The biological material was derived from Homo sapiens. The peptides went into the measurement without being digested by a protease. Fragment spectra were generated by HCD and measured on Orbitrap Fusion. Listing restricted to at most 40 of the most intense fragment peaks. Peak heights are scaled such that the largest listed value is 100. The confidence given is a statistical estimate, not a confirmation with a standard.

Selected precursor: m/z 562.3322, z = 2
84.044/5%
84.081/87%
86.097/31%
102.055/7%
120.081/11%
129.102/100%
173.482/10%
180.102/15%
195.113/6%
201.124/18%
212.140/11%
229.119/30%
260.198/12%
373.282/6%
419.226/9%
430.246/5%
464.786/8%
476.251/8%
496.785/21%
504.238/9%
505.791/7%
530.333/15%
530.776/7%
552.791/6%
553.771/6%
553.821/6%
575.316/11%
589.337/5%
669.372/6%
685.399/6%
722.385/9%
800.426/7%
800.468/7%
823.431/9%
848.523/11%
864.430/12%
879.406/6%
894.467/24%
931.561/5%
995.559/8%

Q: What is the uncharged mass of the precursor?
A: Neutral mass = 2 × (m/z − 1.00728) = 1122.650 Da.

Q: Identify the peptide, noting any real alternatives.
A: KM[Oxidation]FAKELKL (confidence 99%)

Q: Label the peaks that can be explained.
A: 260.198 y2, 373.282 y3, 848.523 y7, 995.559 y8, 496.785 b8++, 931.561 y8-CH4SO, 212.140 b2-CH4SO, 430.246 b4-CH4SO, 800.468 b7-CH4SO, 530.333 precursor-CH4SO++, 553.821 precursor-NH3++, 84.044 Imm-E-H2O, 84.081 Imm-K-NH3, 86.097 Imm-L/I, 102.055 Imm-E, 120.081 Imm-F

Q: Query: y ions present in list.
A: y2, y3, y7 and y8.

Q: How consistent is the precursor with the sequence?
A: Calc. m/z 562.3308, error +2.4 ppm.

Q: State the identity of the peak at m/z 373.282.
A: m/z: 373.282 | Ion: y3 | Description: the last 3 residues (LKL), charge 1+

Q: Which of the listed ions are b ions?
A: b8.